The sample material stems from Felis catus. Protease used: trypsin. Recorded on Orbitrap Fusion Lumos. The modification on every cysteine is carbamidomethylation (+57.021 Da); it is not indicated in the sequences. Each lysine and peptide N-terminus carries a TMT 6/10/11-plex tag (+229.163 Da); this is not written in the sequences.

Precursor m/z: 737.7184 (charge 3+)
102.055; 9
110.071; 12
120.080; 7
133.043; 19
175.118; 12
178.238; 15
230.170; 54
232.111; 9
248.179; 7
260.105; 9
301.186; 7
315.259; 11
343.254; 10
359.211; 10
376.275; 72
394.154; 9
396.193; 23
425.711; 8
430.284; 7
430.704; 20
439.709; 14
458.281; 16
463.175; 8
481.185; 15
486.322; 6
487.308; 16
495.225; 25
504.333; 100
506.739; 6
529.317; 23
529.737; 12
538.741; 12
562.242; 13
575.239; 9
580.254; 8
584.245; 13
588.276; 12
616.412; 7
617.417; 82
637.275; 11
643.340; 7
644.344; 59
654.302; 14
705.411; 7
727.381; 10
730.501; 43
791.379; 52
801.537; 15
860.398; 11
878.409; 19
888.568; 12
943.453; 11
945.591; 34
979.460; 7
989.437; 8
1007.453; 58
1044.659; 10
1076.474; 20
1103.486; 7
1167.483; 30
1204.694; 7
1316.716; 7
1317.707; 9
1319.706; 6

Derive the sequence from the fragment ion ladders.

With a charge of 3+, the precursor at m/z 737.7184 amounts to 2210.133 Da as a neutral molecule.

From the C-terminus, the y series, with water plus one proton (19.018) as its origin:
y1 376.275: +357.257 = K(+229.16)
y2 504.333: +128.058 = Q
y3 617.417: +113.084 = L/I
y4 730.501: +113.084 = L/I
y5 801.537: +71.036 = A
y6 888.568: +87.031 = S
y7 945.591: +57.023 = G
y8 1044.659: +99.068 = V
y9 1204.694: +160.035 = C(+57.02)
Going from the last y ion to the whole peptide (MH+): 1006.45 = an unread stretch

Starting from a proton (1.007), the b series reads from the N-terminus:
b1 359.211: +358.204 = E with the terminal +229.16
b2 458.281: +99.070 = V
b3 529.317: +71.036 = A
b4 644.344: +115.027 = D
b5 791.379: +147.035 = M(+15.99)
b6 878.409: +87.030 = S
b7 1007.453: +129.044 = E
b8 1167.483: +160.030 = C(+57.02)

The spectrum is assigned to EVADM[+15.9949]SECVGSALIQK, calculated mass 2210.133 Da. Telling L from I takes more than these masses.

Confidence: near certain, 99%
Peak assignments:
504.333 y_2
617.417 y_3
376.275 y_1
644.344 b_4
1007.453 b_7
230.170 tag ion
791.379 b_5
730.501 y_4
945.591 y_7
1167.483 b_8
529.317 b_3
878.409 b_6
133.043 immonium C(cam)
487.308 y_2-NH3
458.281 b_2
801.537 y_5
888.568 y_6
860.398 b_6-H2O
943.453 b_7-CH4SO
727.381 b_5-CH4SO
1044.659 y_8
359.211 b_1
232.111 internal CV-CO
260.105 internal CV
102.055 immonium E
989.437 b_7-H2O
1316.716 y_10-NH3
430.284 a_2
979.460 a_7
1204.694 y_9
1103.486 b_8-CH4SO
486.322 y_2-H2O